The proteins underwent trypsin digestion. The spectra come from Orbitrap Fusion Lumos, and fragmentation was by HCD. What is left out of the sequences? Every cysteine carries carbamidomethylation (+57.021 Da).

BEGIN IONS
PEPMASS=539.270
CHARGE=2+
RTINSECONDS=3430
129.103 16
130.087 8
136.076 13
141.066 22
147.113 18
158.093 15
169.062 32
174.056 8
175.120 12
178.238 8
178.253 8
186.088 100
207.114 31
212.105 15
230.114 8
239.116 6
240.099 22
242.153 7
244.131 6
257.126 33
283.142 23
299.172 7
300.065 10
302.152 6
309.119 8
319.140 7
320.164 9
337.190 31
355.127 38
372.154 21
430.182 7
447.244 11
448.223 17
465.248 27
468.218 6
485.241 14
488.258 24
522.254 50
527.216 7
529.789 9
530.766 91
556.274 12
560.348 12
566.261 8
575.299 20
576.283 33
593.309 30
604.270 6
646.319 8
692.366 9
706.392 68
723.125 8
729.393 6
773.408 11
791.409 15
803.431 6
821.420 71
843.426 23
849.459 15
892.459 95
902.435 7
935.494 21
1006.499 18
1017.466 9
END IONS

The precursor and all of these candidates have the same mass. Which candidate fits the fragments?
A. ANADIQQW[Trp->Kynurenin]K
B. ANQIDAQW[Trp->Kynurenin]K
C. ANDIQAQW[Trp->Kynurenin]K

The answer is A. Matched b and y fragment ions: 12 for A, 6 for B and 6 for C.

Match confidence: 0.90
Fragment assignments: 129.10 -> y1-H2O; 130.09 -> y1-NH3; 147.11 -> y1; 158.09 -> a2; 169.06 -> b2-NH3; 186.09 -> b2; 239.12 -> b3-H2O; 240.10 -> b3-NH3; 242.15 -> int(IQ); 257.13 -> b3; 319.14 -> int(QW[Trp->Kynurenin]); 320.16 -> y2-NH3; 337.19 -> y2; 355.13 -> b4-NH3; 372.15 -> b4; 448.22 -> y3-NH3; 465.25 -> y3; 485.24 -> b5; 575.30 -> y4-H2O; 576.28 -> y4-NH3; 593.31 -> y4; 706.39 -> y5; 821.42 -> y6; 892.46 -> y7; 1006.50 -> y8